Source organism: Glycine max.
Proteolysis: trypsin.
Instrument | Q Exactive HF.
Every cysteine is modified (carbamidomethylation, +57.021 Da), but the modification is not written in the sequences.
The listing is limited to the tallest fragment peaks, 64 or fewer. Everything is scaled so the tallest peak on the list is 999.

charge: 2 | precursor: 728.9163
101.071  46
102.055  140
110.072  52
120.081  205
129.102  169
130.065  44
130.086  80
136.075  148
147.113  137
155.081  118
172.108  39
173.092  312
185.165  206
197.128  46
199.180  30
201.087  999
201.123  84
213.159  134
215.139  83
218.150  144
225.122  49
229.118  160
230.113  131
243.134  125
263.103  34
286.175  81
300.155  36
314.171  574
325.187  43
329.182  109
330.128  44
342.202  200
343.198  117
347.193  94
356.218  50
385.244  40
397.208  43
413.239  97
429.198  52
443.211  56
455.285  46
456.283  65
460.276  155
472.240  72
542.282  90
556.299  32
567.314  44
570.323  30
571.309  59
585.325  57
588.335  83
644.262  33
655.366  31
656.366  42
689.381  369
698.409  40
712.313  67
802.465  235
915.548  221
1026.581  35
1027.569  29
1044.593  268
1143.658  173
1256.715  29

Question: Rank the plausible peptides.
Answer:
1. AEIVELITQLEAK (0.99)

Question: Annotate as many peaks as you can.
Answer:
| m/z | ion |
|---|---|
| 101.07 | imm Q |
| 102.06 | imm E |
| 129.10 | y1-H2O |
| 130.09 | y1-NH3 |
| 147.11 | y1 |
| 173.09 | a2 |
| 185.17 | int IV-CO |
| 197.13 | int IT-H2O |
| 201.09 | b2 |
| 201.12 | y2-NH3 |
| 213.16 | int IV |
| 215.14 | int IT |
| 218.15 | y2 |
| 225.12 | int EI-H2O |
| 229.12 | int VE |
| 230.11 | int TQ |
| 243.13 | int EI |
| 286.18 | a3 |
| 314.17 | b3 |
| 325.19 | int ITQ-H2O |
| 329.18 | y3-H2O |
| 342.20 | int EIV |
| 343.20 | int ITQ |
| 347.19 | y3 |
| 356.22 | int ELI |
| 385.24 | a4 |
| 413.24 | b4 |
| 455.29 | int IVEL |
| 456.28 | int LITQ |
| 460.28 | y4 |
| 472.24 | int TQLE |
| 542.28 | b5 |
| 570.32 | y5-H2O |
| 571.31 | y5-NH3 |
| 588.34 | y5 |
| 655.37 | b6 |
| 689.38 | y6 |
| 802.47 | y7 |
| 915.55 | y8 |
| 1026.58 | y9-H2O |
| 1027.57 | y9-NH3 |
| 1044.59 | y9 |
| 1143.66 | y10 |